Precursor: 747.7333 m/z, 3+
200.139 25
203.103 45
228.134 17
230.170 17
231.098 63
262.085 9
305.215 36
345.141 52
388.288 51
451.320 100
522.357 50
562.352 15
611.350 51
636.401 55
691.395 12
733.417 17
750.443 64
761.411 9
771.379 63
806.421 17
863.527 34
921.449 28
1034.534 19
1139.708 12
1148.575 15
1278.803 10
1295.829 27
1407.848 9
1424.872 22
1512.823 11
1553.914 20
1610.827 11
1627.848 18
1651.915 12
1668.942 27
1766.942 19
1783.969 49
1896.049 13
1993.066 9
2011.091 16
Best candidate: TENLDDEEK(tmtpro)LNNAK(tmtpro)
Match probability: 99%
Mods: a TMTpro tag on K9 and a TMTpro tag on K14 | Molecular formula: C82[13C]14H159N21[15N]4O35 | Precursor error: -0.0 ppm | Intensity explained: 71% | Bonds covered: 12 of 13 | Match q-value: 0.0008 | Measured neutral mass: 2240.178 Da
Ion assignments:
451.320  y1
522.357  y2
636.401  y3
750.443  y4
863.527  y5
1295.829  y6
1424.872  y7
1553.914  y8
1668.942  y9
1783.969  y10
2011.091  y12
231.098  b2
345.141  b3
733.417  y4-NH3
1278.803  y6-NH3
1407.848  y7-NH3
1651.915  y9-NH3
1766.942  y10-NH3
203.103  a2
200.139  internal NL-CO
228.134  internal NL
562.352  internal EK(tmtpro)
691.395  internal EEK(tmtpro)
806.421  internal DEEK(tmtpro)
305.215  tag ion

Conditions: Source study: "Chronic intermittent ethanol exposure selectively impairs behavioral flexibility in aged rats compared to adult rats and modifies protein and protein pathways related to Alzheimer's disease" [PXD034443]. The sample derives from Rattus norvegicus. Recorded for this sample: material: hippocampus; time: young adult (8 weeks old at start); tmt mix: ethanol gavage and water gavage rats; fraction: 9. The protease used was trypsin. Instrument | Q Exactive HF.